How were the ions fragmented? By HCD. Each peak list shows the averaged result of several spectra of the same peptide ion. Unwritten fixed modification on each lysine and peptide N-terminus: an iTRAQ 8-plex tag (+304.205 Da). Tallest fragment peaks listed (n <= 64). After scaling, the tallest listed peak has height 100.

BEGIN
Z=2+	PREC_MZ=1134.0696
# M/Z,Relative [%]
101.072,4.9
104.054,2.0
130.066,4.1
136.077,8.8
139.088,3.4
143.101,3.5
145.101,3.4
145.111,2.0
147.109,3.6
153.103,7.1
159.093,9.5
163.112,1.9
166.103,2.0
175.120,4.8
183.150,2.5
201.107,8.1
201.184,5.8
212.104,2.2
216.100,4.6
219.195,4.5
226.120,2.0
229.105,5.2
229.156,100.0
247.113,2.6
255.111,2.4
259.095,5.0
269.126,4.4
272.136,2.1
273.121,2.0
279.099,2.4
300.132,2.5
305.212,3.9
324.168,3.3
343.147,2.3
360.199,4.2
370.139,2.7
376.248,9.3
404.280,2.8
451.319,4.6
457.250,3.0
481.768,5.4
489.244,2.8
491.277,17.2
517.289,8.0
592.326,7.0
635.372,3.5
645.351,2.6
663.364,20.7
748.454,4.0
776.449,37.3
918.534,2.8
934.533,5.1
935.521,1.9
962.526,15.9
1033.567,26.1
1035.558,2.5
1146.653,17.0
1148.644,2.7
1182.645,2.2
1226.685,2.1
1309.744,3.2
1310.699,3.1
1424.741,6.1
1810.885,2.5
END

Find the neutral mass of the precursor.
With 1.00728 as the proton mass, (m/z − 1.00728) × 2 = 2266.125 Da.

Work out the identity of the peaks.
* 229.156 = y2 +PL
* 360.199 = y3 +M
* 457.250 = y4 +P
* 376.248 = b1 +A
* 491.277 = b2 +D
* 592.326 = b3 +T
* 663.364 = b4 +A
* 776.449 = b5 +L
* 962.526 = b6 +W
* 1033.567 = b7 +A
* 1146.653 = b8 +L
* 1424.741 = b10 +YD
* 1810.885 = b14
* 645.351 = b4-H2O
* 635.372 = a4
* 748.454 = a5
* 934.533 = a6
* 201.107 = int(PM-CO)
* 212.104 = int(NP)
* 216.100 = int(SQ)
* 229.105 = int(PM)
* 255.111 = int(SQG-H2O)
* 269.126 = int(GNP)
* 273.121 = int(SQG)
* 279.099 = int(YD)
* 300.132 = int(QGN)
* 343.147 = int(NPM)
* 101.072 = imm. Q
* 104.054 = imm. M
* 136.077 = imm. Y
* 159.093 = imm. W
* 305.212 = whole tag
* 935.521 = a6 isotope

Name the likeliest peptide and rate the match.
ADTALWALYDSQGNPMPL (prob. 0.99)

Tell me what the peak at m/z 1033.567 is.
You are looking at b7 at m/z 1033.567, which corresponds to the first 7 residues (ADTALWA), charge 1+.

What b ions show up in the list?
b1, b2, b3, b4, b5, b6, b7, b8, b10 and b14.

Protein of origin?
Uncharacterized protein YcbJ (ycbJ, P0AB03), residues 26 to 43.